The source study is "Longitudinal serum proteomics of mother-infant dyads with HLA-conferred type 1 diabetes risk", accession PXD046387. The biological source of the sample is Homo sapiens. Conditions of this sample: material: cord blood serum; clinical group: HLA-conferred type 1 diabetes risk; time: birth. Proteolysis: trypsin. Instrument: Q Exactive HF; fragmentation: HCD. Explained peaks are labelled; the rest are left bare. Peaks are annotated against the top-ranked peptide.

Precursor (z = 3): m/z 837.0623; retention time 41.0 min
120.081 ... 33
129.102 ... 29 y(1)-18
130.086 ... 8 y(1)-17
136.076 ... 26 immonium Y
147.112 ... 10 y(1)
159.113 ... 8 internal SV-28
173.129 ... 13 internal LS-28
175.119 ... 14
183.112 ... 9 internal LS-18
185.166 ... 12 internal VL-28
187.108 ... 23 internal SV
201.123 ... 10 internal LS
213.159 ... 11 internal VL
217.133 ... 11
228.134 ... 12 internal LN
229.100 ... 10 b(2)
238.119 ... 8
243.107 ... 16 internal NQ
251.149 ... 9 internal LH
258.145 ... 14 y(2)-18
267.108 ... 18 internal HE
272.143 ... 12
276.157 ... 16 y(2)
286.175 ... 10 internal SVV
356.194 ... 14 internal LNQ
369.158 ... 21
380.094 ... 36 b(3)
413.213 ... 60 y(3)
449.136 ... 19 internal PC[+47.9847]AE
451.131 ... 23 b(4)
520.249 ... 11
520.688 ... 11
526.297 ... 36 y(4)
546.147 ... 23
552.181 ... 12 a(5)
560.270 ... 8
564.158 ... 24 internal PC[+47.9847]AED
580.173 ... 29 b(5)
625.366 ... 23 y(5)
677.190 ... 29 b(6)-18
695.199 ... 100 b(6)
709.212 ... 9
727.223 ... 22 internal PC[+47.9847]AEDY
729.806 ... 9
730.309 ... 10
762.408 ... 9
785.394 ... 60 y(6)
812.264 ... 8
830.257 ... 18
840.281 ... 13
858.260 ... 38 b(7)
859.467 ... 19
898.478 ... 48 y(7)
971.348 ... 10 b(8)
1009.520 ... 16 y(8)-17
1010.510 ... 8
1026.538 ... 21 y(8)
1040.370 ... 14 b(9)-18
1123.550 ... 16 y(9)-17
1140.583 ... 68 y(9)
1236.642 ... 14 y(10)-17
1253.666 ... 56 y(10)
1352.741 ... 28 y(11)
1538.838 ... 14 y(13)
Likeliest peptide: MPC[+47.9847]AEDYLSVVLNQLC[+57.0215]VLHEK
Assignment confidence: 0.80
Next best: PMC[+47.9847]AEDYLSVVLNQLC[+57.0215]VLHEK (0.10)
The order of two neighbouring residues is in doubt.
Precursor neutral mass: 2508.165 Da